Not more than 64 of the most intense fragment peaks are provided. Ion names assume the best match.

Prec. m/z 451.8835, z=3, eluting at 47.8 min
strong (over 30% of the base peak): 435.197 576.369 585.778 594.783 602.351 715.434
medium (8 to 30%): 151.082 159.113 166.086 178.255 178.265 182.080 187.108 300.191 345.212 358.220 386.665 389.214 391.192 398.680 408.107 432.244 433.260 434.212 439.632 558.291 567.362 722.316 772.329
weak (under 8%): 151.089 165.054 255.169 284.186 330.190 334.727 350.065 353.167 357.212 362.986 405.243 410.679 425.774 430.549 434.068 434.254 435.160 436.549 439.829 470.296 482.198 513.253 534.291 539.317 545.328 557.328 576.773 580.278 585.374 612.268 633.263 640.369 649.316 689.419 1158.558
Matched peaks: 166.086 = y1 | 353.167 = y5^2 | 398.680 = b6^2 | 410.679 = y6^2 | 430.549 = prec-CH4SO^3 | 513.253 = b8^2 | 534.291 = b4 | 558.291 = y4 | 585.778 = b9-H2O^2 | 594.783 = b9^2 | 649.316 = b5
Candidate sequences:
  KYLEDM[+15.9949]KTYF: 0.99
Theoretical neutral mass: 1352.6322 Da; Cleavages seen: 5 of 9; Protein match: Serpin B10 (SERPINB10, P48595); Location: 125-134; Order not shown by the fragments: K1-E4, K7-T8

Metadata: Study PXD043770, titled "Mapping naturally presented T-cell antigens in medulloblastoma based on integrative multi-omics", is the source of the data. The specimen is from Homo sapiens. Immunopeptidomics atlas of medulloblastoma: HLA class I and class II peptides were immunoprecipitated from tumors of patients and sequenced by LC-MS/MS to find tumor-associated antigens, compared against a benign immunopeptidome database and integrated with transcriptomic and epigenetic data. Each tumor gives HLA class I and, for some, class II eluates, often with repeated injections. Sample conditions: material: brain tumor tissue; clinical group: medulloblastoma; extract: HLA class I immunoprecipitation (W6/32). Was there a digestion step? No, the peptides were measured without protease treatment. Run on Orbitrap Fusion Lumos, fragmented with CID.